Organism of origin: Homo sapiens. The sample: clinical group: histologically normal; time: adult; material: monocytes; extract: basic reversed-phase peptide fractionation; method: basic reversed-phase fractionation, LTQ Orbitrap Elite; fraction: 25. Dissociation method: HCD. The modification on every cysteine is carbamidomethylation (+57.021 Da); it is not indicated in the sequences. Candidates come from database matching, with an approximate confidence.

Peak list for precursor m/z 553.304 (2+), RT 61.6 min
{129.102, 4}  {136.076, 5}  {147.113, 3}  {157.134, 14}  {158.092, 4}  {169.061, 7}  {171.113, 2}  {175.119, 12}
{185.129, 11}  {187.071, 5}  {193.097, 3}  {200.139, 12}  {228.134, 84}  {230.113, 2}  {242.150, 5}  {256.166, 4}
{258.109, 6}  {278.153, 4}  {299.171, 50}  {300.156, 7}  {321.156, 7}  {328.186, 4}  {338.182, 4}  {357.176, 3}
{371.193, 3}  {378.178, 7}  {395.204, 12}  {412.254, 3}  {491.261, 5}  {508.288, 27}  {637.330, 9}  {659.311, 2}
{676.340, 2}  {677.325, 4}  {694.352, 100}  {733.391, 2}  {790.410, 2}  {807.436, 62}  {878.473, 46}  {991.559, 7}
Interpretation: (carb)-ALALGELGYR
Certainty: secure
Calculated monoisotopic mass: 1104.5928 Da | Explained intensity: 94% | Bonds covered: 9 of 9 | Source protein: Nicotinate phosphoribosyltransferase (NAPRT, Q6XQN6) | Precursor neutral mass: 1104.593 Da
Peak assignments: 694.352 = y6 | 228.134 = b2 | 807.436 = y7 | 299.171 = b3 | 878.473 = y8 | 508.288 = y4 | 157.134 = int. LA-CO | 175.119 = y1 | 395.204 = y3 | 200.139 = a2 | 185.129 = int. LA | 637.330 = y5 | 991.559 = y9 | 300.156 = int. LGE | 378.178 = y3-NH3 | 169.061 = int. GE-H2O | 321.156 = y2-NH3 | 187.071 = int. GE | 136.076 = Imm-Y | 242.150 = int. ALG | 491.261 = y4-NH3 | 338.182 = y2 | 158.092 = y1-NH3 | 677.325 = y6-NH3 | 412.254 = b4 | 357.176 = int. GELG | 371.193 = int. ALGE | 676.340 = y6-H2O | 171.113 = int. LG | 790.410 = y7-NH3